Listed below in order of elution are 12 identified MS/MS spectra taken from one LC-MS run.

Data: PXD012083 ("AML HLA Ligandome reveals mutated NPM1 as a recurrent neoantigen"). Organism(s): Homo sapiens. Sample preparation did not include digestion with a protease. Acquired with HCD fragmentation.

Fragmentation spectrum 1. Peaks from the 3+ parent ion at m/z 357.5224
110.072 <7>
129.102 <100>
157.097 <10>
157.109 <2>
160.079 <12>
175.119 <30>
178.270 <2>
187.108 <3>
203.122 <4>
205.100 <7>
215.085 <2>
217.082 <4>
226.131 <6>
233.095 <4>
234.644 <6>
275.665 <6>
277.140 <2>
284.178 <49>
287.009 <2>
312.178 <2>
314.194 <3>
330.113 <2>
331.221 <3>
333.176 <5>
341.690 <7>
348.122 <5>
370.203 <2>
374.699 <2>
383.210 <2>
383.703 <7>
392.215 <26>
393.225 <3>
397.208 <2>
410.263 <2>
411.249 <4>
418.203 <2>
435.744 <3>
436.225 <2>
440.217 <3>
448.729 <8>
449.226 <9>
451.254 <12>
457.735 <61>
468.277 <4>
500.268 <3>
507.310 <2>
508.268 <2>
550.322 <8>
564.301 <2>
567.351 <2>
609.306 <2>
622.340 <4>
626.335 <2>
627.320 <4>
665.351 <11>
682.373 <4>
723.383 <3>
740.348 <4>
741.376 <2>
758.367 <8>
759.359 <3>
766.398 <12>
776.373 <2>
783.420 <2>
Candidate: GVMTDVHRR
Estimated probability: 99%
Modified residues: none; Calculated monoisotopic mass: 1069.5451 Da; Residues the ladder does not order: G1-V2
Matched peaks: 129.102 a_2; 457.735 y_7++; 284.178 y_4++; 175.119 y_1; 392.215 y_6++; 451.254 y_3-NH3; 766.398 y_6-NH3; 665.351 y_5-NH3; 157.097 b_2; 449.226 y_7-NH3++; 550.322 y_4-NH3; 448.729 b_8++; 205.100 int. MT-CO; 341.690 y_5++; 383.703 y_6-NH3++; 110.072 immonium H; 234.644 y_3++; 275.665 y_4-NH3++; 226.131 y_3-NH3++; 348.122 int. MTD; 333.176 y_5-NH3++; 468.277 y_3; 217.082 int. TD; 233.095 int. MT; 740.348 b_7; 682.373 y_5; 331.221 y_2; 314.194 y_2-NH3; 440.217 b_8-NH3++; 330.113 int. MTD-H2O; 215.085 int. MT-H2O; 383.210 y_6-H2O++; 567.351 y_4; 783.420 y_6; 157.109 y_1-H2O

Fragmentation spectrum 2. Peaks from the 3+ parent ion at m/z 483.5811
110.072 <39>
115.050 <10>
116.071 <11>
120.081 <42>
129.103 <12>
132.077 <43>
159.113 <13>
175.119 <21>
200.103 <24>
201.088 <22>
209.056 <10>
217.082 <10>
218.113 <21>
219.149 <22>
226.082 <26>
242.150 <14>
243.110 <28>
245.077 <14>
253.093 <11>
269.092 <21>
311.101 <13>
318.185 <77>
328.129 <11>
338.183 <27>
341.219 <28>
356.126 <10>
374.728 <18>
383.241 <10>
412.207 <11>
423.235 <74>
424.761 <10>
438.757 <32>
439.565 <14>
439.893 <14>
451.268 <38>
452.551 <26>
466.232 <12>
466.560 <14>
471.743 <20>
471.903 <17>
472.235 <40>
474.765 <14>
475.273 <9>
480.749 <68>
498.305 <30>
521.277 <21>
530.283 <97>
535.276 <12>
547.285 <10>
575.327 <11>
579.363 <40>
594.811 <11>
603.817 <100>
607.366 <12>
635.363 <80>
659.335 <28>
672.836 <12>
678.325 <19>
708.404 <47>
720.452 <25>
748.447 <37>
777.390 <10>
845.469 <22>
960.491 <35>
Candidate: NQFVDHEKIYR
Estimated probability: 99%
Modified residues: none; Calculated monoisotopic mass: 1447.7208 Da; Residues the ladder does not order: N1-Q2
Matched peaks: 603.817 y_9++; 530.283 y_8++; 423.235 y_6++; 480.749 y_7++; 708.404 y_5; 120.081 immonium F; 579.363 y_4; 472.235 y_7-NH3++; 110.072 immonium H; 451.268 y_3; 960.491 y_7; 659.335 y_10-NH3++; 243.110 b_2; 338.183 y_2; 226.082 b_2-NH3; 845.469 y_6; 175.119 y_1; 521.277 y_8-H2O++; 471.743 y_7-H2O++; 253.093 int. DH; 594.811 y_9-H2O++

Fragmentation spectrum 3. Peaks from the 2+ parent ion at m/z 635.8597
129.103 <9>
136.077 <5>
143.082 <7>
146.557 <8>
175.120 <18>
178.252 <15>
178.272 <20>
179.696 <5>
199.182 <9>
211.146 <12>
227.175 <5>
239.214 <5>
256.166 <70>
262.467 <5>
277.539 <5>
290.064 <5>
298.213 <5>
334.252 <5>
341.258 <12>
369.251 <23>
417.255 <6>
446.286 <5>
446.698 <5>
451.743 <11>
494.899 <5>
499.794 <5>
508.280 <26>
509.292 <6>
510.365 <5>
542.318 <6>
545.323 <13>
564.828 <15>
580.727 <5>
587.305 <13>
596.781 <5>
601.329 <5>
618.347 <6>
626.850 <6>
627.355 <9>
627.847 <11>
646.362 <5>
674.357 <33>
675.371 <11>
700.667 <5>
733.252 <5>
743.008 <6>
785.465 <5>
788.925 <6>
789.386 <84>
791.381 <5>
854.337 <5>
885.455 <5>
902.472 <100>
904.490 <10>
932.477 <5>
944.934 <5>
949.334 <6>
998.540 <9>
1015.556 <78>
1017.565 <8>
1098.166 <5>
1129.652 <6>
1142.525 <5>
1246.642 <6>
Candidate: AAILLDEQNKR
Estimated probability: 99%
Modified residues: none; Calculated monoisotopic mass: 1269.7041 Da; Residues the ladder does not order: N9-K10
Matched peaks: 902.472 y_7; 789.386 y_6; 1015.556 y_8; 256.166 b_3; 674.357 y_5; 508.280 y_8++; 369.251 b_4; 175.120 y_1; 564.828 y_9++; 545.323 y_4; 341.258 a_4; 451.743 y_7++; 998.540 y_8-NH3; 627.355 precursor-NH3++; 199.182 int. IL-CO; 143.082 b_2; 417.255 y_3; 626.850 precursor-H2O++; 298.213 int. AIL; 227.175 int. IL; 885.455 y_7-NH3

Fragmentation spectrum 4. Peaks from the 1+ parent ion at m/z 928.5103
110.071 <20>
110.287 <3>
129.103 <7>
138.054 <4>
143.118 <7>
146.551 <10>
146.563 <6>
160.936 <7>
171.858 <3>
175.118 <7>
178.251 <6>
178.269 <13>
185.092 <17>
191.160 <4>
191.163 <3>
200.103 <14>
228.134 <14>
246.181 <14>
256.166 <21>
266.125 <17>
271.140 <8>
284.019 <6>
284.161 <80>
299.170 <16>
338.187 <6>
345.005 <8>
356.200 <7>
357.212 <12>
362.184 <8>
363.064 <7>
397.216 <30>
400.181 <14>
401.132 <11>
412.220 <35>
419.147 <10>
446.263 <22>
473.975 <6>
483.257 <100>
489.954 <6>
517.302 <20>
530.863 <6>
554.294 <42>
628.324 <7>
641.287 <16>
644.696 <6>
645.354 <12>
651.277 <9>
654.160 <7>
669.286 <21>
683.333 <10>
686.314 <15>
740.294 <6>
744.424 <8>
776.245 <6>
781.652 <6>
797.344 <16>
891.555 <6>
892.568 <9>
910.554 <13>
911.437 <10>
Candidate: (ac)-AAVQAAEVK
Estimated probability: 99%
Modified residues: acetylation on the N-terminus; Calculated monoisotopic mass: 927.5025 Da; Residues the ladder does not order: A1-A2, V8-K9
Matched peaks: 483.257 b_5; 284.161 b_3; 554.294 b_6; 412.220 b_4; 446.263 y_4; 256.166 a_3; 517.302 y_5; 185.092 b_2; 299.170 int. AVQ; 246.181 y_2; 228.134 int. VQ; 200.103 int. QA; 400.181 int. QAAE; 357.212 y_3-H2O; 645.354 y_6; 683.333 b_7; 744.424 y_7; 271.140 int. QAA; 628.324 y_6-NH3; 129.103 y_1-H2O

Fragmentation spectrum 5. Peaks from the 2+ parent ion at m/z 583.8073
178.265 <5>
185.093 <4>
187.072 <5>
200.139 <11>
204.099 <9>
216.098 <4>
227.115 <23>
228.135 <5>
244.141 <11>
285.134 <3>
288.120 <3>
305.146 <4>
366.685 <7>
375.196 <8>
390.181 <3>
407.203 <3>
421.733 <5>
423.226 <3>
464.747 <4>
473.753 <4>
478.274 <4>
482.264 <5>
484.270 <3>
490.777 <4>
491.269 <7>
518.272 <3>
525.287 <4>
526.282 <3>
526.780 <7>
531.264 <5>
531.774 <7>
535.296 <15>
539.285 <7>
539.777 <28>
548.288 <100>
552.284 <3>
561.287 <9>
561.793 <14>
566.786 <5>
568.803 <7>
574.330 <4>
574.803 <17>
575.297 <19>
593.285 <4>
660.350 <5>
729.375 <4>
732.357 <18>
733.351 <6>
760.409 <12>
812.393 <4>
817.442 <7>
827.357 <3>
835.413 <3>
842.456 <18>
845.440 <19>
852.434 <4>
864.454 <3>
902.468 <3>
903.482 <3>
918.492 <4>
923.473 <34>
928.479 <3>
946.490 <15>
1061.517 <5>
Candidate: SRYWRITNA
Estimated probability: 99%
Modified residues: none; Calculated monoisotopic mass: 1165.5992 Da; Residues the ladder does not order: S1-R2
Matched peaks: 923.473 y_7; 227.115 b_2-NH3; 575.297 precursor-NH3++; 845.440 b_6-NH3; 732.357 b_5-NH3; 574.803 precursor-H2O++; 946.490 b_7-NH3; 760.409 y_6; 244.141 b_2; 204.099 y_2; 375.196 b_5++; 366.685 b_5-NH3++; 539.285 b_8++; 531.774 y_8-NH3++; 187.072 y_2-NH3; 482.264 b_7++; 473.753 b_7-NH3++; 216.098 int. TN; 574.330 y_5; 593.285 b_4; 305.146 y_3; 288.120 y_3-NH3; 407.203 b_3; 423.226 b_6-NH3++; 390.181 b_3-NH3

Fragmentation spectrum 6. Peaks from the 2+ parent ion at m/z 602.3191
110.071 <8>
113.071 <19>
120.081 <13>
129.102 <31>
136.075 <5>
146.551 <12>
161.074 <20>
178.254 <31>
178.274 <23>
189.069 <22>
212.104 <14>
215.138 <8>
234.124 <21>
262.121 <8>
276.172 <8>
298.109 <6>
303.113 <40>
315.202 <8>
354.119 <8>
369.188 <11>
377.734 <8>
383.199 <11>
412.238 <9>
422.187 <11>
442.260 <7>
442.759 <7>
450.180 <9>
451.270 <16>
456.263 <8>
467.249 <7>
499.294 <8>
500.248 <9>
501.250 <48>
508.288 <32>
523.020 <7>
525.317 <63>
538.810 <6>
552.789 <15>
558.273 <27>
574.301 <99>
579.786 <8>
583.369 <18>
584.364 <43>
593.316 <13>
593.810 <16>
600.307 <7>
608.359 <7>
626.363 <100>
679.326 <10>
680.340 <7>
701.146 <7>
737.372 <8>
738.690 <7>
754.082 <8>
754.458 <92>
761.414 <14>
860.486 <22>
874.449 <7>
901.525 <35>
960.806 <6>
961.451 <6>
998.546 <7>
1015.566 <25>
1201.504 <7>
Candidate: GMNFKTPRGPV
Estimated probability: 99%
Modified residues: none; Calculated monoisotopic mass: 1202.6230 Da; Residues the ladder does not order: G1-M2, P7-G9, P10-V11
Matched peaks: 626.363 y_6; 754.458 y_7; 525.317 y_5; 303.113 b_3; 901.525 y_8; 508.288 y_9++; 1015.566 y_9; 189.069 b_2; 234.124 int. NF-CO; 161.074 a_2; 593.810 precursor-NH3++; 451.270 y_8++; 120.081 immonium F; 593.316 precursor-H2O++; 422.187 a_4; 679.326 b_6; 450.180 b_4; 276.172 int. FK; 377.734 y_7++; 215.138 y_2; 262.121 int. NF; 608.359 y_6-H2O; 442.759 y_8-NH3++; 998.546 y_9-NH3; 442.260 y_8-H2O++

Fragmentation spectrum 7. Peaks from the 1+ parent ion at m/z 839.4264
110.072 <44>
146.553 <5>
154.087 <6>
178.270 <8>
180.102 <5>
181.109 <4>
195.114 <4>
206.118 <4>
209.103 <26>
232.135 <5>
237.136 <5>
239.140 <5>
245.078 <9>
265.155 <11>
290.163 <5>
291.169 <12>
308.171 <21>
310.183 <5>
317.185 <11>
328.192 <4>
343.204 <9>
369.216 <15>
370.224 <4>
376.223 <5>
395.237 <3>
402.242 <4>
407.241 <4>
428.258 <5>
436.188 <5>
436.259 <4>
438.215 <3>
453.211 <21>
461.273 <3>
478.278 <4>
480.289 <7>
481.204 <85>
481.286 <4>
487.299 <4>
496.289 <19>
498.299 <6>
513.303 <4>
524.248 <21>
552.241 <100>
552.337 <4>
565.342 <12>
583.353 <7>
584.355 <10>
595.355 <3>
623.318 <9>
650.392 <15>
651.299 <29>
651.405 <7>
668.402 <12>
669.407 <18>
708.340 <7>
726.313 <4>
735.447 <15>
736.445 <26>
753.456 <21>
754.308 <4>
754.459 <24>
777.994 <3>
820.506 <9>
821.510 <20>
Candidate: DEVHAVGL
Estimated probability: 99%
Modified residues: none; Calculated monoisotopic mass: 838.4185 Da; Residues the ladder does not order: D1-E2, V6-L8
Matched peaks: 552.241 b_5; 481.204 b_4; 110.072 immonium H; 308.171 int. VHA; 524.248 a_5; 453.211 a_4; 496.289 y_5; 245.078 b_2; 407.241 int. VHAV; 595.355 y_6

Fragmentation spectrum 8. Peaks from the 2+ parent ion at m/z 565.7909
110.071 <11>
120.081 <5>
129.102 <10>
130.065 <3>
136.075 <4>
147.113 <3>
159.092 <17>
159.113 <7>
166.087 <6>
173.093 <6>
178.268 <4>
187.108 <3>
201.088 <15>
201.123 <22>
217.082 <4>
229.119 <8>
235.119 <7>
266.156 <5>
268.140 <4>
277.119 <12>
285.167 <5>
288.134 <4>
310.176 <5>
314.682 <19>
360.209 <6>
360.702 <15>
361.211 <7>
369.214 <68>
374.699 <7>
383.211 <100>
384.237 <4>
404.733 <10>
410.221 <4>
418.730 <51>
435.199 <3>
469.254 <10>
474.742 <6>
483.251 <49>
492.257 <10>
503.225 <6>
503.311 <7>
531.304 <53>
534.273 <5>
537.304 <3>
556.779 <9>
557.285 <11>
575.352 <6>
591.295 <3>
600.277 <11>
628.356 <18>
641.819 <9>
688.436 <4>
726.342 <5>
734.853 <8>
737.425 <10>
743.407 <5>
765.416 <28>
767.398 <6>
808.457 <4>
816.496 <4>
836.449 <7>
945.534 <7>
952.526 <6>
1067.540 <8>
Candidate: QRVFPHAEF
Estimated probability: 98%
Modified residues: none; Calculated monoisotopic mass: 1129.5669 Da; Residues the ladder does not order: Q1-R2
Matched peaks: 383.211 b_6++; 531.304 b_4; 418.730 b_7++; 483.251 b_8++; 765.416 b_6; 314.682 b_5++; 628.356 b_5; 201.088 int. AE; 277.119 y_2-H2O; 110.071 immonium H; 600.277 y_5; 737.425 a_6; 235.119 int. PH; 836.449 b_7; 374.699 b_6-NH3++; 503.311 a_4; 173.093 int. AE-CO; 503.225 y_4; 166.087 y_1; 474.742 b_8-NH3++; 266.156 b_4++; 285.167 b_2; 120.081 immonium F; 410.221 b_7-NH3++; 384.237 b_3; 808.457 a_7; 268.140 b_2-NH3; 435.199 int. PHAE

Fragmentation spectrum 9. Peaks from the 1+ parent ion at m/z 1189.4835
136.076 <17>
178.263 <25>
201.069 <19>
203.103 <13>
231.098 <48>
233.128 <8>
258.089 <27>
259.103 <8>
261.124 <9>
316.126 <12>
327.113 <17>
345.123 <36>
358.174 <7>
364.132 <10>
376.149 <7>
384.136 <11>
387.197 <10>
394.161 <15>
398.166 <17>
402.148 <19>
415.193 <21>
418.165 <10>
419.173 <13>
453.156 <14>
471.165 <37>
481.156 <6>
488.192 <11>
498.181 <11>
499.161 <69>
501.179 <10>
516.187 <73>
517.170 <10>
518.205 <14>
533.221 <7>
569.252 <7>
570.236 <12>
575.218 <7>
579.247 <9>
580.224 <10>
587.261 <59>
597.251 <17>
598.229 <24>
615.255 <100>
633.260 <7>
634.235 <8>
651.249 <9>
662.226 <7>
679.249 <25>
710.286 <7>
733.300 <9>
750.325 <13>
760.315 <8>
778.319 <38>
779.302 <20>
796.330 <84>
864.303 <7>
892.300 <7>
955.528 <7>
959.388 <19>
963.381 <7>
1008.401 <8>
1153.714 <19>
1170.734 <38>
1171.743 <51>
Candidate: TEYPCGSGNVY
Estimated probability: 90%
Modified residues: none; Calculated monoisotopic mass: 1188.4757 Da; Residues the ladder does not order: T1-E2, P4-G6, S7-V10
Matched peaks: 796.330 y_8; 516.187 int. PCGSGN; 231.098 b_2; 778.319 y_8-H2O; 345.123 int. PCGS; 258.089 int. PCG; 779.302 y_8-NH3; 402.148 int. PCGSG; 959.388 y_9; 136.076 immonium Y; 394.161 b_3; 203.103 a_2; 316.126 int. GSGN; 364.132 int. YPC; 579.247 y_6-NH3; 651.249 b_6; 1008.401 b_10; 259.103 int. SGN; 358.174 int. SGNV; 892.300 b_9-NH3

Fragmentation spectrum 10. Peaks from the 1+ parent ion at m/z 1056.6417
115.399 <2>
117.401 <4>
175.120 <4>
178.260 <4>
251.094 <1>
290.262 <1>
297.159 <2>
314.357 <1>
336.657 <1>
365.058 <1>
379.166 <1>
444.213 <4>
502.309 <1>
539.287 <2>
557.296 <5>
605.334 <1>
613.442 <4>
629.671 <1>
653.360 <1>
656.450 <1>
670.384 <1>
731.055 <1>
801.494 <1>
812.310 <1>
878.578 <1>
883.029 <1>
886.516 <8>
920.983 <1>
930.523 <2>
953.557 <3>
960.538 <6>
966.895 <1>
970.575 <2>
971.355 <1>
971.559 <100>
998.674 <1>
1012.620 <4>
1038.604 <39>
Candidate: NTVELIIVR
Estimated probability: 90%
Modified residues: none; Calculated monoisotopic mass: 1055.6339 Da; Residues the ladder does not order: N1-E4, I7-V8
Matched peaks: 557.296 b_5; 613.442 y_5; 175.120 y_1; 444.213 b_4; 539.287 b_5-H2O; 670.384 b_6; 653.360 b_6-NH3

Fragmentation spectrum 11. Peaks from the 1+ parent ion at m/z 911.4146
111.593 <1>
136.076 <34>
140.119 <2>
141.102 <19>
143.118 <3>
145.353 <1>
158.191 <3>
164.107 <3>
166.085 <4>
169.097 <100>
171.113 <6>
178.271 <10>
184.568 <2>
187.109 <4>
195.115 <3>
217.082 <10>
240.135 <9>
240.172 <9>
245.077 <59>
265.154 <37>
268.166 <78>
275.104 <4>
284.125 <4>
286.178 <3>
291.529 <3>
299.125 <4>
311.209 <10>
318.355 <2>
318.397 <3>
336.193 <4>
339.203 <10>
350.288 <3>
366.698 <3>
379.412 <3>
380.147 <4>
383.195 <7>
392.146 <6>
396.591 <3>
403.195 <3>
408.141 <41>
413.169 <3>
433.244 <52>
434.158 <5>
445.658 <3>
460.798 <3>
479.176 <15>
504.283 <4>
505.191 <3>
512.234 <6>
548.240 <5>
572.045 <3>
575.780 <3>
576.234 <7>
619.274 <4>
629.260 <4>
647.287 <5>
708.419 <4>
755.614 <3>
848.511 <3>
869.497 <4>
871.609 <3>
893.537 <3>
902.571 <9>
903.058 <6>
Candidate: DEYAPAVF
Estimated probability: 99%
Modified residues: none; Calculated monoisotopic mass: 910.4072 Da; Residues the ladder does not order: D1-E2
Matched peaks: 169.097 int. AP; 268.166 int. PAV; 245.077 b_2; 433.244 y_4; 408.141 b_3; 265.154 y_2; 136.076 immonium Y; 141.102 int. AP-CO; 479.176 b_4; 339.203 int. APAV; 217.082 a_2; 240.135 int. APA; 576.234 b_5; 171.113 int. AV; 548.240 a_5; 336.193 y_3; 629.260 b_6-H2O; 166.085 y_1; 504.283 y_5; 380.147 a_3; 403.195 int. YAPA; 143.118 int. AV-CO

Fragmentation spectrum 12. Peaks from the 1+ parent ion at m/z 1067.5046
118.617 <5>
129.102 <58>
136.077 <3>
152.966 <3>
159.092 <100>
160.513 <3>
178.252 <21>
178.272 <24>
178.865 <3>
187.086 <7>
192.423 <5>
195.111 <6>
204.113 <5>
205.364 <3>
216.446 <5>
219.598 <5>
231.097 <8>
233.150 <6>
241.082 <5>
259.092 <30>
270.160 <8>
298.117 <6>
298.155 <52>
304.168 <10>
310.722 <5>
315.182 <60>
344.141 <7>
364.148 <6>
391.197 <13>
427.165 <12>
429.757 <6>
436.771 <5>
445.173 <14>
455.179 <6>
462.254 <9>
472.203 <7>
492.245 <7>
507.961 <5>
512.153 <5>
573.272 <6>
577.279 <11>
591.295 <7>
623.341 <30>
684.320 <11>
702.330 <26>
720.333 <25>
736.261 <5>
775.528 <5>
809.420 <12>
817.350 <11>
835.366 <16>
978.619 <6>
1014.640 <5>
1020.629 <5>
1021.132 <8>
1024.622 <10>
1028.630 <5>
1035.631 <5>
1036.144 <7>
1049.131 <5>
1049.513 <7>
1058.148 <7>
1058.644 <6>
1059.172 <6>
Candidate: EEWKFDTL
Estimated probability: 99%
Modified residues: none; Calculated monoisotopic mass: 1066.4971 Da; Residues the ladder does not order: T7-L8
Matched peaks: 159.092 immonium W; 259.092 b_2; 623.341 y_5; 702.330 b_5-H2O; 720.333 b_5; 835.366 b_6; 445.173 b_3; 391.197 int. KFD; 809.420 y_6; 817.350 b_6-H2O; 577.279 int. WKFD; 462.254 int. WKF; 231.097 a_2; 492.245 int. KFDT; 591.295 int. EWKF; 364.148 int. FDT; 573.272 b_4; 233.150 y_2